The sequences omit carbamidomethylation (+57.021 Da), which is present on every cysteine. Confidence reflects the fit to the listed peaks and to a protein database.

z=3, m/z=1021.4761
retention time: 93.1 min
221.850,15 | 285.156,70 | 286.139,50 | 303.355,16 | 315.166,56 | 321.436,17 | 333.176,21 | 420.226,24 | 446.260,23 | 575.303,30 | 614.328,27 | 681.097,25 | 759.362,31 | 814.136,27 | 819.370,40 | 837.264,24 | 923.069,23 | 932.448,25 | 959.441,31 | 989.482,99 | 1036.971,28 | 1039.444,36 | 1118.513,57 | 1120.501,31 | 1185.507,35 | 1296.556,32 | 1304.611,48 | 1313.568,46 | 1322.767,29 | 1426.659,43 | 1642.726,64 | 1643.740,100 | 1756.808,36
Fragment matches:
333.18	y3 +ADK
446.26	y4 +I
575.30	y5 +E
819.37	y7 +ED
932.45	y8 +L
989.48	y9 +G
1118.51	y10 +E
1304.61	y11 +W
315.17	b3 +NSI
759.36	b7-NH3
959.44	b9-NH3
285.16	int(NVA)
Interpretation: NSIFTNVAETANGEYFWEGLEDEIADK [probable]
Molecular formula: C136H196N32O49; Error: +7.7 ppm; Intensity explained: 42%

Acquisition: Peptides were produced with trypsin as the protease. Fragmentation was carried out by HCD.